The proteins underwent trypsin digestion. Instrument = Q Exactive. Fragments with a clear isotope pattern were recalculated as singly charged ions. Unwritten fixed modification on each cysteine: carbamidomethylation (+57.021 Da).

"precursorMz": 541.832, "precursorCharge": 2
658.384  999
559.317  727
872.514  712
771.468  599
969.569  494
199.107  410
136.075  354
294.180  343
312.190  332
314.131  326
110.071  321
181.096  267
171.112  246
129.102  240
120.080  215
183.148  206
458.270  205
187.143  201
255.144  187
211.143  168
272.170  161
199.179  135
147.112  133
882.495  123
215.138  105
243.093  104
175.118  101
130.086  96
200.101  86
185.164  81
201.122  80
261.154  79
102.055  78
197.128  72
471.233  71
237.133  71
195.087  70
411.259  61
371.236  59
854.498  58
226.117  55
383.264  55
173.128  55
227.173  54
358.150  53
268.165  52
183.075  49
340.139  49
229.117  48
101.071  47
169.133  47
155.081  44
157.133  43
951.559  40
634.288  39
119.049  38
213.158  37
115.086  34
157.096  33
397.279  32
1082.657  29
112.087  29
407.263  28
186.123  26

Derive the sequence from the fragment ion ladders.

The precursor is at m/z 541.832, its charge is 2+, and its neutral mass is 1081.649 Da.

y series, read from the C-terminus, beginning at water plus a proton (19.018):
y1 175.118: +156.100 = R
y2 272.170: +97.052 = P
y3 371.236: +99.066 = V
y4 458.270: +87.034 = S
y5 559.317: +101.047 = T
y6 658.384: +99.067 = V
y7 771.468: +113.084 = L/I
y8 872.514: +101.046 = T
y9 969.569: +97.055 = P
Intact peptide (MH+) less the final y ion: 113.09 = L/I

b series (read from the N-terminus; start 1.007, a proton):
b2 211.143: +210.136 = a gap consistent with L/I + P
b3 312.190: +101.047 = T

The spectrum is assigned to IPTIVTSVPR, calculated mass 1081.650 Da. The steps do not tell L from I, so the letters chosen there are not shown by the ladders.

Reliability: 0.99
Annotated peaks: 112.087 -> immonium R-NH3 | 169.133 -> int. VP-CO | 171.112 -> int. PT-CO | 173.128 -> int. VT-CO | 175.118 -> y1+ | 181.096 -> int. PT-H2O | 183.148 -> a2+ | 185.164 -> int. IV-CO | 187.143 -> int. TI-CO | 197.128 -> int. VP | 199.107 -> int. PT | 201.122 -> int. VT | 211.143 -> b2+ | 213.158 -> int. IV | 215.138 -> int. TI | 255.144 -> y2-NH3+ | 272.170 -> y2+ | 294.180 -> b3-H2O+ | 312.190 -> b3+ | 371.236 -> y3+ | 407.263 -> b4-H2O+ | 411.259 -> int. PTIV | 458.270 -> y4+ | 559.317 -> y5+ | 658.384 -> y6+ | 771.468 -> y7+ | 854.498 -> y8-H2O+ | 872.514 -> y8+ | 951.559 -> y9-H2O+ | 969.569 -> y9+ | 1082.657 -> parent+